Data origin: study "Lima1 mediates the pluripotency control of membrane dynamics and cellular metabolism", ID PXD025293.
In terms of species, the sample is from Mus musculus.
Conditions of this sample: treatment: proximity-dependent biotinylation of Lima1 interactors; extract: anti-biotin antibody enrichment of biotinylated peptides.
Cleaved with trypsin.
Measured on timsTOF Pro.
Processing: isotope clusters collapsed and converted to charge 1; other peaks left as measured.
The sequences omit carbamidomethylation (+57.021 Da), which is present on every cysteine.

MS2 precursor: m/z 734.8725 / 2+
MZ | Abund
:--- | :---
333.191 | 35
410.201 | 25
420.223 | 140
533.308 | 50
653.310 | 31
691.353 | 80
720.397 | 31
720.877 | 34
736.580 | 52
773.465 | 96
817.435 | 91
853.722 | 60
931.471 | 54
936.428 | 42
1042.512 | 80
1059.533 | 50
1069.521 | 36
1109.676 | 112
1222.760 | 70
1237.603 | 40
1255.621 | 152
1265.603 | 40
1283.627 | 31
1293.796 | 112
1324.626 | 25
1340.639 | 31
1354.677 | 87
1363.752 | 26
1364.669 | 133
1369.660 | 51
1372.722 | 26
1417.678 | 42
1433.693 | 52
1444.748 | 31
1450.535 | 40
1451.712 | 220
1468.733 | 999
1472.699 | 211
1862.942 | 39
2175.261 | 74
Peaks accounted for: 333.19: y2 +WK | 420.22: y3 +S | 533.31: y4 +I | 817.44: y6 +FH | 931.47: y7 +N | 1059.53: y8 +Q | 1255.62: y10 +N[Ammonia-loss]V | 1354.68: y11 +V | 410.20: b4 | 936.43: b8 | 1042.51: y8-NH3 | 1237.60: y10-H2O | 653.31: b11-NH3++ | 1468.73: parent
Proposed peptide: NVN[Ammonia-loss]VQNFHISWK 70%; other 30%